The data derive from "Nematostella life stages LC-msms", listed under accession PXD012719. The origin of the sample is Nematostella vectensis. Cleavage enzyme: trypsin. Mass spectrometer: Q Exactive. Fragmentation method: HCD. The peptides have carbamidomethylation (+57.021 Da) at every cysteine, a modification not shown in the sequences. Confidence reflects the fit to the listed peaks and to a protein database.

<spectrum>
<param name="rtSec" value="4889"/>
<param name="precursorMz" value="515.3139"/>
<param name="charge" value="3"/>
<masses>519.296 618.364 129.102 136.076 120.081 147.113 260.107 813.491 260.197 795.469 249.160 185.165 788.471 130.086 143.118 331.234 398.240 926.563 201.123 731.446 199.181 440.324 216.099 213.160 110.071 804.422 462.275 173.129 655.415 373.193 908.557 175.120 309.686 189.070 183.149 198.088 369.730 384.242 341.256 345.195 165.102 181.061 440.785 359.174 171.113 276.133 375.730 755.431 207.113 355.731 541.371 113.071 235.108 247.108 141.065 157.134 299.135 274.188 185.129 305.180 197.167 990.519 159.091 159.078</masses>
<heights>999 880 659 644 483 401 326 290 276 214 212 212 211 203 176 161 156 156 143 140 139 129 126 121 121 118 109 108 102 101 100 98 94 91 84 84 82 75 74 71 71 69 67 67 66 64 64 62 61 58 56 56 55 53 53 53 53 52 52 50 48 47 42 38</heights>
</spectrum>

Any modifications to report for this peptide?
No modification to report.

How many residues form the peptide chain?
Number of residues: 16.

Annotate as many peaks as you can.
y(1) at 147.113; y(2) at 260.197; y(3) at 331.234; y(4) at 462.275; y(5) at 519.296; y(6) at 618.364; y(6)++ at 309.686; y(7) at 731.446; y(8) at 788.471; b(3) at 341.256; b(4) at 440.324; b(5) at 541.371; b(7) at 655.415; b(9) at 813.491; b(10) at 926.563; y(1)-H2O at 129.102; y(1)-NH3 at 130.086; b(8)-H2O++ at 369.730; b(9)-H2O at 795.469; b(9)-H2O++ at 398.240; b(10)-H2O at 908.557; int(TG-H2O) at 141.065; int(GL-CO) at 143.118; int(AL-CO) at 157.134; int(TG) at 159.078; int(GL) at 171.113; int(VT-CO) at 173.129; int(AL) at 185.129; int(VL-CO) at 185.165; int(GM) at 189.070; int(TGG-H2O) at 198.088; int(VT) at 201.123; int(VL) at 213.160; int(TGG) at 216.099; int(GMA) at 260.107; int(VGMA) at 359.174; int(GMAL) at 373.193

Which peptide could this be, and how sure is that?
KVLVTGGTGLVGMALK (confidence 99%)

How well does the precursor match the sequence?
m/z calculated: 515.3129. Resulting error: +2.0 ppm.

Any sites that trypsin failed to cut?
Count: 1. Location: after K1.